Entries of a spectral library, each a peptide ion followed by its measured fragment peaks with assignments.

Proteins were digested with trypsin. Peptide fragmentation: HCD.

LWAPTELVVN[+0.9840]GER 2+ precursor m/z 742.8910
110.071, 17;
113.071, 5;
115.087, 5;
120.081, 66;
127.086, 8;
129.066, 5;
129.102, 39;
130.065, 40;
130.086, 9;
132.081, 14;
133.043, 6;
133.061, 15;
136.075, 52;
141.102, 80;
143.118, 23;
145.097, 5;
147.113, 14;
149.045, 4;
155.081, 6;
155.118, 5;
157.133, 5;
158.093, 5 y1-NH3;
159.091, 28 W immonium;
166.086, 12;
167.055, 6;
169.097, 16;
169.133, 5;
171.113, 29;
173.092, 8;
175.119, 29 y1;
177.102, 7;
181.096, 10;
182.081, 5;
183.113, 19;
183.149, 11;
185.165, 7;
186.088, 5;
186.123, 5;
187.071, 7;
187.086, 23;
187.143, 6;
193.097, 17;
197.128, 7;
199.107, 17;
200.138, 12;
201.123, 7;
204.097, 4;
211.144, 6;
213.087, 5;
214.118, 7;
214.154, 5;
215.138, 11;
219.112, 6;
225.043, 5;
228.134, 8;
230.079, 6;
240.134, 5;
242.149, 10;
242.186, 4;
243.133, 4;
244.128, 15;
244.165, 8;
254.149, 25;
256.202, 5;
258.146, 5;
263.139, 17;
272.176, 46 a2;
283.141, 5;
299.060, 15;
300.171, 94 b2;
310.139, 9 int(PTE-H2O);
328.148, 14 int(PTE);
339.208, 5;
357.212, 7;
359.028, 10;
361.182, 71 y3;
371.207, 13 b3;
400.195, 5;
441.233, 16 int(PTEL);
470.297, 5;
476.209, 42 y4;
512.266, 4;
540.306, 9 int(PTELV);
557.789, 24 y10++;
575.277, 34 y5;
593.312, 9 y11++;
674.345, 27 y6;
693.435, 5;
787.430, 21 y7;
815.473, 4;
853.419, 5;
916.470, 19 y8;
963.538, 6;
1017.518, 21 y9;
1019.564, 10;
1020.576, 12;
1097.532, 5;
1114.573, 100 y10;
1183.625, 6;
1185.610, 51 y11
Probability correct: 0.99